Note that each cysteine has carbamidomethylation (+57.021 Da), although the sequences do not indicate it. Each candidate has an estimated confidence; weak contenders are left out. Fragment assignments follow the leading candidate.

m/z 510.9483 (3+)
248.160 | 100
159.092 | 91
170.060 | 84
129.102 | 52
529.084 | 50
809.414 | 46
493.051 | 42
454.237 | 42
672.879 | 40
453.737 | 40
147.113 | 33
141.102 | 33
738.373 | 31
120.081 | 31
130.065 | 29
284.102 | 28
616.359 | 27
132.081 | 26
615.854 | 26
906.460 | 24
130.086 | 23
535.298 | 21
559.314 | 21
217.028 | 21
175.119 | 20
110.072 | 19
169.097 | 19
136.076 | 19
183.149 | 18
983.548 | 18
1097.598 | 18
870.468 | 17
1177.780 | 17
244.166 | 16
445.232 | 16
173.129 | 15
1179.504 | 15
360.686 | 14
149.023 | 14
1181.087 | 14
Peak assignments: y1 +K (147.11) | y2 +T (248.16) | y10^2+ (559.31) | y11^2+ +I (615.85) | y12^2+ +N (672.88) | y1-H2O (129.10) | y1-NH3 (130.09) | b2-NH3 (284.10) | Imm-W (159.09) | y11^2+ isotope (616.36)
Proposed peptide: WNISRPSLLTDTK, probable
Precursor error: +1.9 ppm
Intensity explained: 36%
Source protein: Pre-mrna-processing-splicing factor (A0A0F7STH4)
Position in protein: 1668-1680
Species: Phaffia rhodozyma

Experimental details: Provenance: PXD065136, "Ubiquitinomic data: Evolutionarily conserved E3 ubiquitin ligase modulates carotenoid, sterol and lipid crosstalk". Sample species: Phaffia rhodozyma. The sample: strain: CBS 6938; material: cells; time: 12 h culture; extract: K-ε-GG ubiquitin remnant peptide enrichment. Enzyme: trypsin. The mass spectrometer used was Q Exactive HF-X, with HCD as the fragmentation method.